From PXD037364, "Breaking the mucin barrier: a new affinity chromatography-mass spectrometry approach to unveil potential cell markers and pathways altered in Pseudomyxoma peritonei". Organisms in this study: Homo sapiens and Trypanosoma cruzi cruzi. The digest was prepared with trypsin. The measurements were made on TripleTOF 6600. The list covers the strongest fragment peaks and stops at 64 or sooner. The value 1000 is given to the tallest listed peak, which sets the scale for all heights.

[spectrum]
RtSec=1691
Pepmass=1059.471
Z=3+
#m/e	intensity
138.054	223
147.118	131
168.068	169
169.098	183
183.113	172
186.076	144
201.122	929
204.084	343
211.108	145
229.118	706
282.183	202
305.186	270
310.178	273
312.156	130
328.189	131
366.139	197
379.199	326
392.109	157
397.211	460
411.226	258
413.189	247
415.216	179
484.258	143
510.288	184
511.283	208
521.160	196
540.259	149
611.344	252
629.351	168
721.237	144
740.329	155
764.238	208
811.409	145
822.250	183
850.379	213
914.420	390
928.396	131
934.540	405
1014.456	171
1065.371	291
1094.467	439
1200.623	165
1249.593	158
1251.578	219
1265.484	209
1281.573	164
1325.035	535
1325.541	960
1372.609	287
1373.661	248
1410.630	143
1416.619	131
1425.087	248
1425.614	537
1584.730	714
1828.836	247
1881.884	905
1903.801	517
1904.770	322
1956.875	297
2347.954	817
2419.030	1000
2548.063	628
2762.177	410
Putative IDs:
1. EVVSLTEAC[Carbamidomethyl]C[Carbamidomethyl]AEGADPDC[Carbamidomethyl]YDTRTSALSAK (prob. 99%)
Monoisotopic mass: 3175.3744 Da
Protein's organism: Homo sapiens
Annotation:
| m/z | ion |
|---|---|
| 2419.030 | y22 |
| 1325.541 | y24++ iso1 |
| 201.122 | a2 |
| 2347.954 | y21 |
| 1584.730 | y14 |
| 229.118 | b2 |
| 2548.063 | y23 |
| 1325.035 | y24++ |
| 397.211 | b4-H2O |
| 1094.467 | y20++ |
| 2762.177 | y25 |
| 934.540 | y9 |
| 914.420 | y17++ |
| 1956.875 | y18 |
| 1372.609 | y25-H2O++ |
| 310.178 | b3-H2O |
| 305.186 | y3 |
| 611.344 | b6-H2O |
| 1425.087 | y26++ |
| 850.379 | y15++ |
| 510.288 | b5-H2O |
| 415.216 | b4 |
| 1014.456 | y19++ |
| 629.351 | b6 |
| 392.109 | int(AC[Carbamidomethyl]C[Carbamidomethyl]) |
| 211.108 | b2-H2O |
| 811.409 | b8-H2O |
| 1416.619 | y26-NH3++ |
| 328.189 | b3 |